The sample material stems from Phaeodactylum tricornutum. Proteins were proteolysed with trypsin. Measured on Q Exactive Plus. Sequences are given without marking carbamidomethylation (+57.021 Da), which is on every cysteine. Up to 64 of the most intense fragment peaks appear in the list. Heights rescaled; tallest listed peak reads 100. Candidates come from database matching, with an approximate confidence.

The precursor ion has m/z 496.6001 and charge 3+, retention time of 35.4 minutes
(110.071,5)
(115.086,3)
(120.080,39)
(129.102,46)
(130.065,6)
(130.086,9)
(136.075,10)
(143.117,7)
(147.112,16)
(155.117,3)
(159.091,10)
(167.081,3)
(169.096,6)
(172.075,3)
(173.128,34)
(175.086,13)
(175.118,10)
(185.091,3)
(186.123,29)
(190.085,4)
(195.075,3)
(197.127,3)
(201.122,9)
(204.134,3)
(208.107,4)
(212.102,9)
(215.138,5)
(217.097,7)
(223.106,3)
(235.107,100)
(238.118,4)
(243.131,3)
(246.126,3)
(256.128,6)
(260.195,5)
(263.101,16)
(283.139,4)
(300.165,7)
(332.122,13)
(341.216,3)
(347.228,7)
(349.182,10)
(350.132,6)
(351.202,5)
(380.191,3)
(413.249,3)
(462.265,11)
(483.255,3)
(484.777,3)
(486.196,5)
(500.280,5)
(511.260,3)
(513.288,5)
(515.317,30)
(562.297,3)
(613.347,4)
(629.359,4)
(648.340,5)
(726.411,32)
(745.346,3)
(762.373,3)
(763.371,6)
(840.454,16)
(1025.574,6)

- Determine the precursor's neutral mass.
  1486.778 Da, found by subtracting 1.00728 from the m/z and multiplying the difference by 3.

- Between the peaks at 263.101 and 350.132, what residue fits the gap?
  Subtraction gives 87.031, which matches the residue mass of serine (S) (87.032).

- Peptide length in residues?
  It contains 14 residues.

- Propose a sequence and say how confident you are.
  DFSIGKNPNPASIK (prob. 99%)

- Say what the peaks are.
  235.107 -> a2, 129.102 -> y1-H2O, 120.080 -> imm(F), 726.411 -> y7, 515.317 -> y5, 186.123 -> internal-GK, 263.101 -> b2, 147.112 -> y1, 840.454 -> y8, 332.122 -> b3-H2O, 212.102 -> internal-NP, 130.086 -> y1-NH3, 201.122 -> y4-NH3++, 300.165 -> internal-GKN, 347.228 -> y3, 350.132 -> b3, 1025.574 -> y10, 256.128 -> internal-PAS, 169.096 -> internal-PA, 513.288 -> y10++, 260.195 -> y2, 238.118 -> internal-PAS-H2O, 283.139 -> internal-NPA, 613.347 -> y12++, 629.359 -> y6, 413.249 -> internal-IGKN, 380.191 -> internal-PNPA, 762.373 -> b7, 484.777 -> y9++, 745.346 -> b7-NH3

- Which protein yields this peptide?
  Photosystem I reaction center subunit II (psaD, A0A6B9XSC4), residues 117 to 130.